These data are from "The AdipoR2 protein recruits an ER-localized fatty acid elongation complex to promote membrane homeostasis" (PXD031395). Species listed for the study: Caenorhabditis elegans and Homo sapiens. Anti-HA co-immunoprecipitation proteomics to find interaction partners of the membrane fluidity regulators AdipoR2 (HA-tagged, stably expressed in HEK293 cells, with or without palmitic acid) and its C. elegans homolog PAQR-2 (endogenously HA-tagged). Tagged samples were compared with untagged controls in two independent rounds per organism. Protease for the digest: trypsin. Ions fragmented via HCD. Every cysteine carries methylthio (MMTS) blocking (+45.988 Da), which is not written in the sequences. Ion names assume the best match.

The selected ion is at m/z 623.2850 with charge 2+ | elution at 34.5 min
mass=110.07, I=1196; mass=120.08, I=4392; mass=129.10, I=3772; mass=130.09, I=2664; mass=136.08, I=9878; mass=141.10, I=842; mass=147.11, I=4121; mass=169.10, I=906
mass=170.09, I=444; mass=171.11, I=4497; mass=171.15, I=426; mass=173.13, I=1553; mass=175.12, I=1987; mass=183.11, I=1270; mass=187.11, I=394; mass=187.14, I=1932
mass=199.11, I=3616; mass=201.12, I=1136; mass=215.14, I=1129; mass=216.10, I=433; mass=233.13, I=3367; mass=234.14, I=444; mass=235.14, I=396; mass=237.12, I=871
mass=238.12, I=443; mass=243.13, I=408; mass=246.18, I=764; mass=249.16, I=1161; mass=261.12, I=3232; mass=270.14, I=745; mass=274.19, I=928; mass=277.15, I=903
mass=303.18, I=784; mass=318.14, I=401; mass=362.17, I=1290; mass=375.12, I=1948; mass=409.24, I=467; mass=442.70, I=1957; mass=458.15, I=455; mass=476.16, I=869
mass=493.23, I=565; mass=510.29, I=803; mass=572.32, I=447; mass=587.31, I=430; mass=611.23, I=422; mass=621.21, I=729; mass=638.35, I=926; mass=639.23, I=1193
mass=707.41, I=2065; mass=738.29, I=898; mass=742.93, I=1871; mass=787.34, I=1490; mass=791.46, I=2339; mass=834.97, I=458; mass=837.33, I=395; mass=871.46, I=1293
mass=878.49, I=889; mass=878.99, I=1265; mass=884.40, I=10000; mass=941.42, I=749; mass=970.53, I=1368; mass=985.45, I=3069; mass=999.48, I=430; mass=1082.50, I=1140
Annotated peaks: y1 +K at 147.11, y2 +V at 246.18, y3 +Y at 409.24, y4 +T at 510.29, y5 +Q at 638.35, y6 +C at 787.34, y7 +P at 884.40, y7 2+ at 442.70, y8 +T at 985.45, y8 2+ at 493.23, y9 +P at 1082.50, b2 +YP at 261.12, b3 +T at 362.17, b7 at 837.33, y1-H2O at 129.10, y1-NH3 at 130.09, a2 at 233.13, int PT-CO at 171.11, int PT at 199.11, int PCQ at 375.12, int TPCQ at 476.16, int PCQTY at 639.23, int PCQTYV at 738.29, imm. Y at 136.08
Match: YPTPCQTYVK
Probability correct: 99%
Modified residues: only the fixed ones
Formula: C56H84N12O16S2
Precursor error: -1.2 ppm
Explained intensity: 61%
Protein's organism: Homo sapiens
Order not fixed by the main ion series: none